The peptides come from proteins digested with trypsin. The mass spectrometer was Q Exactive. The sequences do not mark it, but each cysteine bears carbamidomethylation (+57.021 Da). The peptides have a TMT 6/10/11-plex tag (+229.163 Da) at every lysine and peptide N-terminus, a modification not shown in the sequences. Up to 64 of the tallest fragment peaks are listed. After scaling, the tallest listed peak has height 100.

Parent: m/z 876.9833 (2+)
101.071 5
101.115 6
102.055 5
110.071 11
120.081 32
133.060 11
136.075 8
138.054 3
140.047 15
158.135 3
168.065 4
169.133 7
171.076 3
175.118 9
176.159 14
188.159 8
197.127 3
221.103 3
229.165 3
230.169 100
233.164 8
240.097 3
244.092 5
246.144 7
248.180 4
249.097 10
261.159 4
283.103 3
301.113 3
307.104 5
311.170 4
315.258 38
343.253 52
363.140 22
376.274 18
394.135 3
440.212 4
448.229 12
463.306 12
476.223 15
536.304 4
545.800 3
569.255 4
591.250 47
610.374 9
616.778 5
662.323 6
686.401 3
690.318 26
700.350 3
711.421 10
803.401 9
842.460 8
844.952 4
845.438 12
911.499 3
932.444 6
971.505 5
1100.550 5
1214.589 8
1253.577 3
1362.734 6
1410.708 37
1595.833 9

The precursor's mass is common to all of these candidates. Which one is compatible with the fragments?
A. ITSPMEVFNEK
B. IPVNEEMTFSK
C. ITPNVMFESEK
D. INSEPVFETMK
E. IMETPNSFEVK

IPVNEEMTFSK (B).

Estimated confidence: 99%
Explained peaks:
mz,ion
102.055,immonium E
120.081,immonium F
230.169,intact tag
311.170,internal-PVN
315.258,a1
343.253,b1
376.274,y1
440.212,internal-PVNE
463.306,y2
569.255,internal-PVNEE
610.374,y3
711.421,y4
842.460,y5
911.499,b6
971.505,y6
1100.550,y7
1214.589,y8
1410.708,y10